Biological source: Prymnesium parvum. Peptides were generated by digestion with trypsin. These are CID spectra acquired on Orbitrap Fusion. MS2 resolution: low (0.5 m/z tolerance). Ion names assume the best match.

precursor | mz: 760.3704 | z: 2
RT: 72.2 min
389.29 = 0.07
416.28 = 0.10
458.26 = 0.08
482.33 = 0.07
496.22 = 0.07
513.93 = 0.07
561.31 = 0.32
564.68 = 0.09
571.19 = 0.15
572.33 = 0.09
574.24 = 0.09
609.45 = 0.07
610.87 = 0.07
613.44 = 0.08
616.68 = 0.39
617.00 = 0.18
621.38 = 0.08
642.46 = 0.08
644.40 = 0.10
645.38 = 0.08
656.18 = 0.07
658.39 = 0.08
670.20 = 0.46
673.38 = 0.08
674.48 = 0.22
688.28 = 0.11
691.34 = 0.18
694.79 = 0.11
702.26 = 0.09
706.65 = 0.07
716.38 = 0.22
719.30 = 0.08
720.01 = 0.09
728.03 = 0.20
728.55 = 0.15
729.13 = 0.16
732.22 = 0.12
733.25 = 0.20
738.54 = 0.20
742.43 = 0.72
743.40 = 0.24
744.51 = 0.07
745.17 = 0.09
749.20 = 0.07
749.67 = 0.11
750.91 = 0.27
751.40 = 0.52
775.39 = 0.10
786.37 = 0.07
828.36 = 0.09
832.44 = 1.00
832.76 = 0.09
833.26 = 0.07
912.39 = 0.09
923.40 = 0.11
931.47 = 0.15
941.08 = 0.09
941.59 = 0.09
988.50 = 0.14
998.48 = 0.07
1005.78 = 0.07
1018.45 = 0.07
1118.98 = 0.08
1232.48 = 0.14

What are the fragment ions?
ion	m/z
y3	389.29
y5	561.31
b6-H2O	571.19
y12²⁺	616.68
b7-H2O	670.20
y6	674.48
b7	688.28
b8	745.17
precursor-H2O²⁺	751.40
y7	775.39
b9-H2O	828.36
y8	832.44
y9	931.47
y10	988.50
b11-H2O	998.48
y12	1232.48

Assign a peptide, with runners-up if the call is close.
- EGTPM[Oxidation]GVGTIGDLTR (prob. 0.99)